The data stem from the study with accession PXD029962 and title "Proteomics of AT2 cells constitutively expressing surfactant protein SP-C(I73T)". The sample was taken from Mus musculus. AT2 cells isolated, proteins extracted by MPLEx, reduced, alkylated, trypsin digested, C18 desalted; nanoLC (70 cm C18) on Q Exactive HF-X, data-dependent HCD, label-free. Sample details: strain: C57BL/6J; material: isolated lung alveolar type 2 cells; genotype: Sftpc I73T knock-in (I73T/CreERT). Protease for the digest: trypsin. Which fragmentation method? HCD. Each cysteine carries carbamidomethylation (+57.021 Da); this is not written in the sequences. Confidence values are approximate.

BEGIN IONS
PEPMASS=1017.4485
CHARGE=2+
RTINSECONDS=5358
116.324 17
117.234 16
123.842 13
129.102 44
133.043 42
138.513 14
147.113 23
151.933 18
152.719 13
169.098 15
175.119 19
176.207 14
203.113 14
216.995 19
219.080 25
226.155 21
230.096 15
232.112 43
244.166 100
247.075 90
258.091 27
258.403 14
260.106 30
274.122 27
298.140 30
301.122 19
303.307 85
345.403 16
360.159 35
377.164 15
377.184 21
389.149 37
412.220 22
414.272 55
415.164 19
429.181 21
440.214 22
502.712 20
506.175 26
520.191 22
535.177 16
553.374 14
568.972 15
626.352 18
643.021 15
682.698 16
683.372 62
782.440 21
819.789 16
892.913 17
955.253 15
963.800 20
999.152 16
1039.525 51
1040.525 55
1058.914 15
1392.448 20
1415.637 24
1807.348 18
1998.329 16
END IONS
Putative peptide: MDICVSECPCVGPDGLPK
Certainty: almost certain, 99%
Competing matches: n/a
Mods: only the fixed ones
Molecular formula: C83H136N22O29S4
Mass error: +4.8 ppm
Protein: Mucin-2 (Muc5b, E9Q5I3)
Position in protein: 4452-4469
Residues whose order the peaks leave open: M1-D2, S6-C8, P9-C10, P13-D14, G15-L16
Matched peaks:
129.102  y(1)-18
133.043  imm(C(cam))
147.113  y(1)
219.080  a(2)
226.155  y(2)-18
244.166  y(2)
247.075  b(2)
360.159  b(3)
389.149  internal DIC
414.272  y(4)
520.191  b(4)
626.352  y(6)
683.372  y(7)
782.440  y(8)
1039.525  y(10)
1040.525  y(10) M+1
1415.637  y(13)